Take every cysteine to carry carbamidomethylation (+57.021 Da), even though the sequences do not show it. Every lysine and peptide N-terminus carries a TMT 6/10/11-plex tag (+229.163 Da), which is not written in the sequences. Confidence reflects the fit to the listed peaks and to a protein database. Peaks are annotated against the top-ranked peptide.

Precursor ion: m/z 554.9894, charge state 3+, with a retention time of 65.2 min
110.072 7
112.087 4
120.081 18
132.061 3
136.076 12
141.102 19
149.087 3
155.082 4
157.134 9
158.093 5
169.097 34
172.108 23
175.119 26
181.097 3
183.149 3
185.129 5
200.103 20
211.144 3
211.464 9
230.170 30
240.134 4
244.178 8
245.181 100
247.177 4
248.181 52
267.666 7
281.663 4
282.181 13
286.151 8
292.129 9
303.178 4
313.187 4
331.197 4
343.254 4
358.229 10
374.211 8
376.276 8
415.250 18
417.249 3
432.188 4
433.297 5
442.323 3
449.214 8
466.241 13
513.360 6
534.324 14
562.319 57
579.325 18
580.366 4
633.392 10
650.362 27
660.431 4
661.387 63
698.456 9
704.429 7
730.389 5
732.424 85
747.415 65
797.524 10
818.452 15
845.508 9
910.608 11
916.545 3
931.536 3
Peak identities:
- 112.087: imm R-NH3
- 120.081: imm F
- 136.076: imm Y
- 141.102: int. AP-CO
- 157.134: int. AI-CO
- 158.093: y1-NH3
- 169.097: int. AP
- 175.119: y1
- 185.129: int. AI
- 230.170: cleaved tag
- 240.134: int. APA
- 282.181: int. IAP
- 286.151: y2-NH3
- 292.129: int. YQ
- 303.178: y2
- 358.229: b1
- 374.211: y6(2+)
- 415.250: b2
- 449.214: y3-NH3
- 466.241: y3
- 534.324: a3
- 562.319: b3
- 579.325: y4
- 633.392: a4
- 650.362: y5
- 661.387: b4
- 704.429: a5
- 730.389: y6-NH3
- 732.424: b5
- 747.415: y6
- 818.452: y7
- 845.508: b6
- 916.545: b7
- 931.536: y8
Peptide: QGFVAIAPAIYQR (99%)
Molecular formula: C75[13C]4H124N19[15N]O19; Calculated monoisotopic mass: 1661.9456 Da; Precursor mass error: +0.5 ppm; Share of listed intensity explained: 66%; Backbone bonds with an ion: 12 of 12; Organism: Synechococcus elongatus

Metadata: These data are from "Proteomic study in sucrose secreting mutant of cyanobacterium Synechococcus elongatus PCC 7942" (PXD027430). The sample originates from Synechococcus elongatus PCC 7942 = FACHB-805. Conditions of this sample: strain: PCC 7942. Digestion: trypsin. Instrument = Q Exactive HF.